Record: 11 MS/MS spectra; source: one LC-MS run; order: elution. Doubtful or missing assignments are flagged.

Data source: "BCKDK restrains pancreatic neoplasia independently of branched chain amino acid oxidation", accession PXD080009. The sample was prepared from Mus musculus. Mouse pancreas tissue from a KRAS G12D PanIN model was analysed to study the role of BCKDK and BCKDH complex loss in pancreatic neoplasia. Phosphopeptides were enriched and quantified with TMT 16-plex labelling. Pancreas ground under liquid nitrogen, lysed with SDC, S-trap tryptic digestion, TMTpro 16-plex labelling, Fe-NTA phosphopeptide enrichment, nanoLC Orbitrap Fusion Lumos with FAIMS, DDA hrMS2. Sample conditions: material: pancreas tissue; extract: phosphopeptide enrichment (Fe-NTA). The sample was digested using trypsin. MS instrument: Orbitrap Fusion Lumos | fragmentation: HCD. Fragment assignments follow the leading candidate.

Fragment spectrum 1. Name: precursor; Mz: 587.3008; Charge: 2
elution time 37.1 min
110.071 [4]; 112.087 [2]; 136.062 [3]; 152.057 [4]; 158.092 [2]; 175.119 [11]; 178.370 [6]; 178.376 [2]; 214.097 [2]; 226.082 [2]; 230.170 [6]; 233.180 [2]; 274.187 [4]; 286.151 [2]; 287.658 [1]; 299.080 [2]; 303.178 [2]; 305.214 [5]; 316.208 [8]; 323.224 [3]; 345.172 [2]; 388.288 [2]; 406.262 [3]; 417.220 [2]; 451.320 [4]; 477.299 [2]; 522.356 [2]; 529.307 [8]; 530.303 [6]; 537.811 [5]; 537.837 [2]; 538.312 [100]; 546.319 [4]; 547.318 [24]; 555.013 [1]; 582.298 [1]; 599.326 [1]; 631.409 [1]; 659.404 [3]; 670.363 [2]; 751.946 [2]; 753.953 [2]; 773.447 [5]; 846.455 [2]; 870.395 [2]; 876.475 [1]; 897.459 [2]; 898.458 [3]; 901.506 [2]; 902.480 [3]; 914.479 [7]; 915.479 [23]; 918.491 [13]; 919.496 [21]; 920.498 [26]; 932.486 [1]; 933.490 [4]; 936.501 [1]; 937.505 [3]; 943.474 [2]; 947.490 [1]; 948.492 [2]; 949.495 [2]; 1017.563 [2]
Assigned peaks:
m/z 538.312: p-H3PO4++
m/z 175.119: y1+
m/z 530.303: y4+
m/z 773.447: b5-H3PO4+
m/z 305.214: cleaved tag
m/z 546.319: b3-H3PO4+
m/z 659.404: b4-H3PO4+
m/z 406.262: b1+
m/z 112.087: immonium R-NH3
m/z 286.151: y2-NH3+
m/z 477.299: b2+
m/z 303.178: y2+
m/z 901.506: b6-H3PO4+
m/z 670.363: y6-H3PO4+
m/z 158.092: y1-NH3+
m/z 417.220: y3+
m/z 599.326: y5-H3PO4+
Proposed sequence: [TMTpro]-TAS[Phospho]LNQR, probability 99%
Monoisotopic mass: 1172.5875 Da; Mass error: -0.4 ppm; Stretches of unproven order: none

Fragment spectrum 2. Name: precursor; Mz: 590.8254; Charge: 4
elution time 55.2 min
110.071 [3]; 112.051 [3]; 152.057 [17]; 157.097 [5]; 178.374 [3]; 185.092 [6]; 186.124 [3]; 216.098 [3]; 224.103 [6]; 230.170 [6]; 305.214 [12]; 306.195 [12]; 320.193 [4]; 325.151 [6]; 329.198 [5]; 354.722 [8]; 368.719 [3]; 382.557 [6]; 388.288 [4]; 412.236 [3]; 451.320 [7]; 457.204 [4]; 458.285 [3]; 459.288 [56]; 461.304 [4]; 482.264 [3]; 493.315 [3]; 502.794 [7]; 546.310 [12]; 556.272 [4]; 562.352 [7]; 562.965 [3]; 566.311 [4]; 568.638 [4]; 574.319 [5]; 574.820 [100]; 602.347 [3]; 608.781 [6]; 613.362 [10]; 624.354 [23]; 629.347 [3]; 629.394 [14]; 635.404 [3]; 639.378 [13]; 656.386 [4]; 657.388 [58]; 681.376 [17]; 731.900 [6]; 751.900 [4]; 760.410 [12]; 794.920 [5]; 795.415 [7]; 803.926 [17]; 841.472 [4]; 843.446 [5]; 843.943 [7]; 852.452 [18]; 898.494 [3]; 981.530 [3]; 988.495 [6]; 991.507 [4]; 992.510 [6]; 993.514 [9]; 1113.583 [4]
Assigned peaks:
m/z 574.820: y9++
m/z 657.388: b4+
m/z 459.288: b2+
m/z 624.354: y10++
m/z 852.452: y15++
m/z 803.926: y14++
m/z 681.376: y11++
m/z 629.394: a4+
m/z 639.378: b4-H2O+
m/z 760.410: y13++
m/z 546.310: y8++
m/z 305.214: cleaved tag
m/z 502.794: y7++
m/z 843.943: y15-NH3++
m/z 795.415: y14-NH3++
m/z 451.320: y1+
m/z 731.900: y12++
m/z 185.092: int(PS)
m/z 843.446: y15-H2O++
m/z 794.920: y14-H2O++
m/z 157.097: int(VG)
m/z 841.472: b6+
m/z 457.204: int(PSGTN)
m/z 568.638: y15+++
m/z 556.272: int(PSGTNV)
m/z 566.311: y9-NH3++
m/z 1113.583: b9+
m/z 751.900: y13-NH3++
m/z 898.494: b7+
m/z 981.530: b8-H2O+
m/z 216.098: int(TN)
m/z 635.404: y3+
Proposed sequence: [TMTpro]-PGPTPSGTNVGSSGRS[Dehydrated]PSK[TMTpro], probability 40%; or [TMTpro]-PGPTPSGTNVGSS[Dehydrated]GRSPSK[TMTpro], probability 40%
Too few site-determining ions to place the modification firmly.

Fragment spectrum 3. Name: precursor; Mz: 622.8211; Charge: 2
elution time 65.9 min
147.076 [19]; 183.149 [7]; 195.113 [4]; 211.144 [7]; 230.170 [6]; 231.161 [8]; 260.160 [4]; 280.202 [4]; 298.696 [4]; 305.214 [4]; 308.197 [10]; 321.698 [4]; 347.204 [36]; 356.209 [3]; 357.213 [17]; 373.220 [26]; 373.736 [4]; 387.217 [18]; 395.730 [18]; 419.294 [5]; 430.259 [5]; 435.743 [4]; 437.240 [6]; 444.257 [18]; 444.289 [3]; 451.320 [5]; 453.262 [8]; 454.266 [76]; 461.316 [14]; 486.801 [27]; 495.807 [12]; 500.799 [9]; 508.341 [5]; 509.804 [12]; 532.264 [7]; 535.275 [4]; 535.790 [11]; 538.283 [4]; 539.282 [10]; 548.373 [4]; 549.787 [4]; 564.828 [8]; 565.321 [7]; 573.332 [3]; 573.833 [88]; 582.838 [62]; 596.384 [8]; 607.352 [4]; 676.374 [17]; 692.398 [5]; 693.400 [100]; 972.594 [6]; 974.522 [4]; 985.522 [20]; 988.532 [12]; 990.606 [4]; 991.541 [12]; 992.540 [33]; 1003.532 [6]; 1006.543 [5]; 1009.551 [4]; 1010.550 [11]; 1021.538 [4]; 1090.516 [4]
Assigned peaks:
m/z 693.400: b3-H3PO4+
m/z 573.833: p-H3PO4++
m/z 454.266: y4+
m/z 147.076: y1+
m/z 444.257: b5-H3PO4++
m/z 395.730: b4-H3PO4++
m/z 357.213: y3+
m/z 461.316: b1+
m/z 308.197: int(PPI)
m/z 500.799: b6-H3PO4++
m/z 596.384: a2+
m/z 183.149: int(PI-CO)
m/z 211.144: int(PI)
m/z 437.240: y4-NH3+
m/z 260.160: y2+
m/z 305.214: cleaved tag
m/z 195.113: int(PP)
m/z 549.787: b6++
m/z 607.352: b2-NH3+
Proposed sequence: [TMTpro]-RYS[Phospho]PPIQ, probability 98%
Monoisotopic mass: 1243.6287 Da; Mass error: -0.8 ppm; Stretches of unproven order: Y2-S3

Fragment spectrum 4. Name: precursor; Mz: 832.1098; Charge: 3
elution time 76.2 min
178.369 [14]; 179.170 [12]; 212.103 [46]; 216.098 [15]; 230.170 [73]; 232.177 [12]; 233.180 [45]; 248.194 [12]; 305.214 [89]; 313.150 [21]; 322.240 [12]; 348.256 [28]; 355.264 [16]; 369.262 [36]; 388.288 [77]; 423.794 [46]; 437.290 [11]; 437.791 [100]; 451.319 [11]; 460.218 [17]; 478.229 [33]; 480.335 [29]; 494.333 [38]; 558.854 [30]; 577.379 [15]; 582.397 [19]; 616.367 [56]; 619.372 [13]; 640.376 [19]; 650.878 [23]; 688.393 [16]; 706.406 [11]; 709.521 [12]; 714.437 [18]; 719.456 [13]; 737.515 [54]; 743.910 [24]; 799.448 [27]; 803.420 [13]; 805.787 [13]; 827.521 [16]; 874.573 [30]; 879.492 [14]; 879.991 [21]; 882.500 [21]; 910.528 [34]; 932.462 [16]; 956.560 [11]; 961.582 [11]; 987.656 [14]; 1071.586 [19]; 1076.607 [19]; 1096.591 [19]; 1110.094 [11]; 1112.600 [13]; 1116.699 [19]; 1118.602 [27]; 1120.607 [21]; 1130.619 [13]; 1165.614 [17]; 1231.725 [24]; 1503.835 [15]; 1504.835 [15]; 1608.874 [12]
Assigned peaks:
m/z 437.791: b2++
m/z 305.214: cleaved tag
m/z 616.367: b5++
m/z 737.515: b1+
m/z 494.333: b3++
m/z 369.262: b1++
m/z 910.528: y5+
m/z 478.229: y4+
m/z 558.854: b4++
m/z 874.573: b2+
m/z 799.448: p-H3PO4+++
m/z 1231.725: b5+
m/z 743.910: b8-H3PO4++
m/z 650.878: b6-H3PO4++
m/z 313.150: int(PNT)
m/z 1096.591: y7+
m/z 1116.699: b4+
m/z 460.218: y4-H2O+
m/z 1165.614: y8-H3PO4+
m/z 987.656: b3+
m/z 619.372: int(GEK[TMTpro])
m/z 709.521: a1+
Proposed sequence: [TMTpro]-K[TMTpro]HIEDS[Phospho]GEK[TMTpro]PNTF, probability 99%
Monoisotopic mass: 2493.3086 Da; Mass error: -0.4 ppm; Stretches of unproven order: G7-E8, P10-F13

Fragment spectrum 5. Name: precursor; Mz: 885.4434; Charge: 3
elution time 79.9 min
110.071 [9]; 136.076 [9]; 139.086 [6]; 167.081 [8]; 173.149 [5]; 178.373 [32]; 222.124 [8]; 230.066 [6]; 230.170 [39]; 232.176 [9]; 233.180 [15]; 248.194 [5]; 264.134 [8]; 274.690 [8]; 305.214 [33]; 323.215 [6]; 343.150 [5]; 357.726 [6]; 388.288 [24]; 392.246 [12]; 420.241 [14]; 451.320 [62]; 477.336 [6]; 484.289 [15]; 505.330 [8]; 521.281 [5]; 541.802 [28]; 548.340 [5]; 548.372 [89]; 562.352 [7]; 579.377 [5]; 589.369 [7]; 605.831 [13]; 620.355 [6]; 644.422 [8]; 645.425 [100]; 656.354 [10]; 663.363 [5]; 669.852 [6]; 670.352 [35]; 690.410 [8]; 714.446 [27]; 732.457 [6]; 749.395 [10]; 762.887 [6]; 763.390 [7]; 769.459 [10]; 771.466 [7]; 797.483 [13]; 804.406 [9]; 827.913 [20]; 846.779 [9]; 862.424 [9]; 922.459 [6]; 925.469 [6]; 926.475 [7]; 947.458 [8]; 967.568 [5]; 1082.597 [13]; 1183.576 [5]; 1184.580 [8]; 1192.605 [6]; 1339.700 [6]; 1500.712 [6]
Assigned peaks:
m/z 645.425: y3+
m/z 548.372: y2+
m/z 451.320: y1+
m/z 670.352: b6++
m/z 305.214: cleaved tag
m/z 541.802: b4++
m/z 714.446: y4-H2O+
m/z 827.913: b8++
m/z 484.289: b3++
m/z 420.241: b1+
m/z 1082.597: b4+
m/z 605.831: b5++
m/z 392.246: a1+
m/z 862.424: b9-H3PO4++
m/z 274.690: y2++
m/z 763.390: b7++
m/z 357.726: y4-H2O++
m/z 1339.700: b6+
m/z 732.457: y4+
m/z 323.215: y3++
m/z 967.568: b3+
m/z 548.340: int(K[TMTpro]D)
m/z 663.363: int(K[TMTpro]DD)
Proposed sequence: [TMTpro]-DK[TMTpro]DDQEWES[Phospho]TSPPK[TMTpro], probability 55%; or [TMTpro]-DK[TMTpro]DDQEWESTS[Phospho]PPK[TMTpro], probability 35%
Too few site-determining ions to place the modification firmly.

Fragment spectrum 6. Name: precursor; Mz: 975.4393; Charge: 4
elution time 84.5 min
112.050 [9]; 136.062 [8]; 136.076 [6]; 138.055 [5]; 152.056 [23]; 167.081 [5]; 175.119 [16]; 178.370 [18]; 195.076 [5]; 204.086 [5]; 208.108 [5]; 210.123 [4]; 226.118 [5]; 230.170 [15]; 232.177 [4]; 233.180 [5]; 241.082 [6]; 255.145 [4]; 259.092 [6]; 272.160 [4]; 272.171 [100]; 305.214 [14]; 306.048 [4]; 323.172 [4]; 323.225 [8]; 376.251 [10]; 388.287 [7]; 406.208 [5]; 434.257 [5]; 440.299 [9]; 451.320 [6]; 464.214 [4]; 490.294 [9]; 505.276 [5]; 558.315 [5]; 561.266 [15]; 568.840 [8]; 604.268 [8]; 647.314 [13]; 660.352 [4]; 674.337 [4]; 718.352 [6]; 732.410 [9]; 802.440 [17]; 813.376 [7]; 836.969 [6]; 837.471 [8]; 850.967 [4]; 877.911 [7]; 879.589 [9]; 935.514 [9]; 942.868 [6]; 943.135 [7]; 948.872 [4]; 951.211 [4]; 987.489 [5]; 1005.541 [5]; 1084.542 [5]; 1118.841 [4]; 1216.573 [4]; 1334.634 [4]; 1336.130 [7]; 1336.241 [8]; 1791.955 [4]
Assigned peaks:
m/z 272.171: y2+
m/z 802.440: b10-H3PO4++
m/z 175.119: y1+
m/z 305.214: cleaved tag
m/z 647.314: y5+
m/z 376.251: b1+
m/z 732.410: b8++
m/z 440.299: b3++
m/z 879.589: b3+
m/z 568.840: b5++
m/z 136.076: immonium Y
m/z 718.352: y6+
m/z 987.489: y9+
m/z 1084.542: y10+
m/z 850.967: b11-H3PO4++
m/z 255.145: y2-NH3+
Proposed sequence: [TMTpro]-AAK[TMTpro]PC[Carbamidomethyl]PTEAS[Phospho]PPAAS[Phospho]PSGDSS[Phospho]PPATAPYDPR, probability 40%; or [TMTpro]-AAK[TMTpro]PC[Carbamidomethyl]PTEAS[Phospho]PPAASPSGDS[Phospho]S[Phospho]PPATAPYDPR, probability 10%; or [TMTpro]-AAK[TMTpro]PC[Carbamidomethyl]PTEAS[Phospho]PPAAS[Phospho]PSGDS[Phospho]SPPATAPYDPR, probability 10%; or [TMTpro]-AAK[TMTpro]PC[Carbamidomethyl]PTEAS[Phospho]PPAAS[Phospho]PS[Phospho]GDSSPPATAPYDPR, probability 10%
Too few site-determining ions to place the modification firmly.

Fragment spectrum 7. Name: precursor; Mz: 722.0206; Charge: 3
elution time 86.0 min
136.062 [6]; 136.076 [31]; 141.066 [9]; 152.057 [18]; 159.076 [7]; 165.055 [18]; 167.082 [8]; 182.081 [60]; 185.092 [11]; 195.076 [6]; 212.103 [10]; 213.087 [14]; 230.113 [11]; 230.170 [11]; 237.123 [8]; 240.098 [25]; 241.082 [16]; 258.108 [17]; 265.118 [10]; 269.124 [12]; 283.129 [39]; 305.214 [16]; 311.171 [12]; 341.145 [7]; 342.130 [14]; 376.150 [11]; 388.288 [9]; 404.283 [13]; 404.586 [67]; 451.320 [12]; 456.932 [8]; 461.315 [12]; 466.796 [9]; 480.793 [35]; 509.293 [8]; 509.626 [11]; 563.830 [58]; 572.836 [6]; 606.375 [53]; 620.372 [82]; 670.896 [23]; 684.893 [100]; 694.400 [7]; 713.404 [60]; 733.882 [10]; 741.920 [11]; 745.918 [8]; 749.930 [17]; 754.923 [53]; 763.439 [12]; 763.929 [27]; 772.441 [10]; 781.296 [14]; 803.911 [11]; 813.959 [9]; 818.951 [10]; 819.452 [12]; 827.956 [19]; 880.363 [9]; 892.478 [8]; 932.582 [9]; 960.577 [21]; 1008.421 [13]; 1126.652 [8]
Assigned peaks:
m/z 684.893: b10-H3PO4++
m/z 620.372: b9-H3PO4++
m/z 182.081: y1+
m/z 713.404: b11-H3PO4++
m/z 563.830: b8-H3PO4++
m/z 283.129: y2+
m/z 480.793: b6++
m/z 136.076: immonium Y
m/z 763.929: b12-H3PO4++
m/z 240.098: int(QE-H2O)
m/z 960.577: b6+
m/z 827.956: b13-H3PO4++
m/z 258.108: int(QE)
m/z 305.214: cleaved tag
m/z 461.315: b1+
m/z 230.113: int(TQ)
m/z 803.911: b12-H2O++
m/z 185.092: int(SP)
m/z 733.882: b10++
m/z 265.118: y2-H2O+
m/z 212.103: int(TQ-H2O)
m/z 141.066: int(GT-H2O)
m/z 932.582: a6+
m/z 892.478: b14-H3PO4++
m/z 1126.652: b8-H3PO4+
m/z 167.082: int(SP-H2O)
m/z 159.076: int(GT)
Proposed sequence: [TMTpro]-RPLTTSPS[Phospho]LEGTQETY, probability 95%
Monoisotopic mass: 2163.0421 Da; Mass error: -1.0 ppm; Stretches of unproven order: P2-S6, P7-E10, G11-E14

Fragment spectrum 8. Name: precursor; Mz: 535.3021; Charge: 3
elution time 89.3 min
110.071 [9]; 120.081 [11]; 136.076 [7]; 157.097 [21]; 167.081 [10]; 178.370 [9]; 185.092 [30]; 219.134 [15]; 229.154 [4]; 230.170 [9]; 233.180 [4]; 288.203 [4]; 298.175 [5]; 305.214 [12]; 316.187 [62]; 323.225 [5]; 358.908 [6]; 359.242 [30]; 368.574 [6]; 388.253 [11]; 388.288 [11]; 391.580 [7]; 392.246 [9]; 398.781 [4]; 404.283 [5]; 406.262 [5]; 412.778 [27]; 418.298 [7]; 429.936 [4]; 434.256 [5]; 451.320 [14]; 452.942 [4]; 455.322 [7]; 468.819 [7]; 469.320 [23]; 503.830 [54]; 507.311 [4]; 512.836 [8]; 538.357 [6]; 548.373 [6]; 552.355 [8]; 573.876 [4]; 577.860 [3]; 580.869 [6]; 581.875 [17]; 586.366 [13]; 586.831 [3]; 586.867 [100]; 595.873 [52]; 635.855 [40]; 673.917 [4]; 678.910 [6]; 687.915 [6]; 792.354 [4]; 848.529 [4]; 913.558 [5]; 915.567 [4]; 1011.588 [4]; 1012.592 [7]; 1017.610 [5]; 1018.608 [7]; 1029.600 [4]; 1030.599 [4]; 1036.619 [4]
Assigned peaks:
m/z 316.187: y3+
m/z 503.830: b4-H3PO4++
m/z 595.873: b6-H3PO4++
m/z 635.855: b6-H2O++
m/z 412.778: b2++
m/z 469.320: b3++
m/z 219.134: y2+
m/z 305.214: cleaved tag
m/z 392.246: b1+
m/z 552.355: b5-H3PO4++
m/z 687.915: b8-H3PO4++
m/z 298.175: y3-H2O+
Proposed sequence: [TMTpro]-SK[TMTpro]LS[Phospho]PSPSL, probability 90%; or [TMTpro]-SK[TMTpro]LSPS[Phospho]PSL, probability 5%
Too few site-determining ions to place the modification firmly.
Monoisotopic mass: 1602.8879 Da; Mass error: -2.1 ppm; Stretches of unproven order: S4-S6, S8-L9

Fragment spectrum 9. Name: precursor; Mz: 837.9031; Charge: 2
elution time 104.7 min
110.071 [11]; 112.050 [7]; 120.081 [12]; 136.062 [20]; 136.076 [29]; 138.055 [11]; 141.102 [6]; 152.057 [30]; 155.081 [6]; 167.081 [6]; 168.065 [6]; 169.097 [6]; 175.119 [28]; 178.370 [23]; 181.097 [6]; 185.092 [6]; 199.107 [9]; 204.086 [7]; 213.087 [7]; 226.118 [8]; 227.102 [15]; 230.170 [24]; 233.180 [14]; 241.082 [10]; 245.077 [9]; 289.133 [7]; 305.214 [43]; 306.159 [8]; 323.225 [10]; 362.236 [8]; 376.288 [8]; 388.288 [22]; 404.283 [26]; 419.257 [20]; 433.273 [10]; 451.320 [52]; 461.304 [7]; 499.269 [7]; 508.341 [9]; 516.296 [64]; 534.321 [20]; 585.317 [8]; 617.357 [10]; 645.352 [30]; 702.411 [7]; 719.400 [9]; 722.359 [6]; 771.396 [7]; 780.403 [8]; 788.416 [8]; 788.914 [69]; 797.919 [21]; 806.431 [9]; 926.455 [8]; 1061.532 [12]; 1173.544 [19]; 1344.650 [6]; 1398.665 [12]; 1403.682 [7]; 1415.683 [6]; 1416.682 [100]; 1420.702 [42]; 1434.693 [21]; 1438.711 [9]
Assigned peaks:
m/z 788.914: p-H3PO4++
m/z 516.296: y4+
m/z 305.214: cleaved tag
m/z 175.119: y1+
m/z 404.283: b1+
m/z 1173.544: y10-H3PO4+
m/z 1061.532: b7-H3PO4+
m/z 806.431: b5+
m/z 719.400: b4+
m/z 376.288: a1+
m/z 788.416: b5-H2O+
m/z 306.159: y2+
m/z 585.317: y5-H3PO4+
m/z 289.133: y2-NH3+
m/z 771.396: y6-H3PO4+
m/z 499.269: y4-NH3+
Proposed sequence: [TMTpro]-VSNNSWS[Phospho]PIMR, probability 99%
Monoisotopic mass: 1673.7921 Da; Mass error: -0.3 ppm; Stretches of unproven order: S2-N4, W6-S7, P8-I9

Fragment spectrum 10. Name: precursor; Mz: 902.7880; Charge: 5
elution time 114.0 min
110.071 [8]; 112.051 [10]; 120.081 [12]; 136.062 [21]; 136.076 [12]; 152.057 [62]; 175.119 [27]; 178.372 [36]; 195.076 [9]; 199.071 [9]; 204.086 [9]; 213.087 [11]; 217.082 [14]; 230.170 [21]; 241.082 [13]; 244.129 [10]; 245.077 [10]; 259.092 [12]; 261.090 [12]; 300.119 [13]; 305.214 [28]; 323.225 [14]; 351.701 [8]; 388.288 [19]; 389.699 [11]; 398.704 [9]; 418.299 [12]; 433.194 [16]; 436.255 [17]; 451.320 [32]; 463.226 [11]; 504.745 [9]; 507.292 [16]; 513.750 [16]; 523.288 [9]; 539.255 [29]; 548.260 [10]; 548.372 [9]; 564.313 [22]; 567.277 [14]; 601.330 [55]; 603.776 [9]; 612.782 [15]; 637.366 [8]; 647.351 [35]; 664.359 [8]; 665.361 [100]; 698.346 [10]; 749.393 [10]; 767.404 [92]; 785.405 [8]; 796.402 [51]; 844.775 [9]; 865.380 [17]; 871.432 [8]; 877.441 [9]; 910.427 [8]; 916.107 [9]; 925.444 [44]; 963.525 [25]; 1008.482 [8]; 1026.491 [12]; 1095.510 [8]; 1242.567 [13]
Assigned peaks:
m/z 665.361: b4+
m/z 767.404: y7-H3PO4+
m/z 601.330: y5+
m/z 796.402: b5+
m/z 925.444: b6+
m/z 647.351: b4-H2O+
m/z 305.214: cleaved tag
m/z 175.119: y1+
m/z 963.525: y9-H3PO4+
m/z 564.313: b3+
m/z 865.380: y7+
m/z 436.255: b1+
m/z 507.292: b2+
m/z 433.194: y7++
m/z 217.082: int(SE)
m/z 1242.567: b9+
m/z 1026.491: b7+
m/z 261.090: int(ME)
m/z 244.129: y4-NH3++
m/z 199.071: int(SE-H2O)
m/z 1095.510: b8-H2O+
m/z 1008.482: b7-H2O+
m/z 637.366: a4+
Proposed sequence: [TMTpro]-MAGTMETSEMVNGAAEQRTS[Phospho]S[Phospho]K[TMTpro]ESS[Phospho]PVPS[Phospho]PTLDR, probability 30%; or [TMTpro]-MAGTMETSEMVNGAAEQRT[Phospho]SS[Phospho]K[TMTpro]ESS[Phospho]PVPS[Phospho]PTLDR, probability 15%; or [TMTpro]-MAGTMETSEMVNGAAEQRT[Phospho]S[Phospho]SK[TMTpro]ESS[Phospho]PVPS[Phospho]PTLDR, probability 15%; or [TMTpro]-MAGTMETSEMVNGAAEQRTS[Phospho]S[Phospho]K[TMTpro]ES[Phospho]SPVPS[Phospho]PTLDR, probability 5%
Too few site-determining ions to place the modification firmly.

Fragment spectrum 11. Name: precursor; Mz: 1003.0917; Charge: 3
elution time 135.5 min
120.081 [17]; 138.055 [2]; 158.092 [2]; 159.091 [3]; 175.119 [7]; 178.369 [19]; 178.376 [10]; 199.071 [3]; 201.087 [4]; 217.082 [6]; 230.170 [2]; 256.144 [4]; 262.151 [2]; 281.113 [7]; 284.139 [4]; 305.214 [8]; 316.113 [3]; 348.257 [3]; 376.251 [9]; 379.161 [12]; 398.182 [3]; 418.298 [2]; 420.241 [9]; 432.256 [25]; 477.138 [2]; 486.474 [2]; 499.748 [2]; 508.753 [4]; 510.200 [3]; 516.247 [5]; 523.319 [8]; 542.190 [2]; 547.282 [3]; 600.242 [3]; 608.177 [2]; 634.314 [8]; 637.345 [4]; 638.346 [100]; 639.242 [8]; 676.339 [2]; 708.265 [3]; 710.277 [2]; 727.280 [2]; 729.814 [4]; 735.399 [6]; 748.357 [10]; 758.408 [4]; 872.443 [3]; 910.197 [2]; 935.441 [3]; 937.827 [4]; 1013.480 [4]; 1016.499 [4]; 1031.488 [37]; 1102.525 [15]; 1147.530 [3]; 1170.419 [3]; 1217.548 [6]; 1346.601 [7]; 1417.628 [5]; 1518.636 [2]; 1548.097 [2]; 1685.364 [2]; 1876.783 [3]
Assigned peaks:
m/z 638.346: b3+
m/z 1031.488: y9+
m/z 432.256: y4+
m/z 120.081: immonium F
m/z 1102.525: y10+
m/z 748.357: y7+
m/z 376.251: b1+
m/z 523.319: b2+
m/z 634.314: y6+
m/z 305.214: cleaved tag
m/z 1346.601: y12+
m/z 175.119: y1+
m/z 735.399: b4+
m/z 217.082: int(ES)
m/z 1217.548: y11+
m/z 516.247: y9++
m/z 1417.628: y13+
m/z 1016.499: b7-H3PO4+
m/z 284.139: int(PW)
m/z 1013.480: y9-H2O+
m/z 256.144: int(PW-CO)
m/z 201.087: int(EA)
m/z 547.282: y5+
m/z 199.071: int(ES-H2O)
m/z 316.113: int(AED)
m/z 159.091: immonium W
m/z 1147.530: b8-H3PO4+
m/z 398.182: int(PWN)
m/z 348.257: a1+
m/z 600.242: int(PWNSD)
m/z 158.092: y1-NH3+
m/z 608.177: int(PPS[Phospho]DM)
m/z 477.138: int(DPPS[Phospho])
m/z 262.151: y2+
Proposed sequence: [TMTpro]-AFDPPS[Phospho]DMESEAEDAPWNSDGLSR, probability 98%
Monoisotopic mass: 3006.2551 Da; Mass error: -0.6 ppm; Stretches of unproven order: P5-E11, P16-W17, G21-L22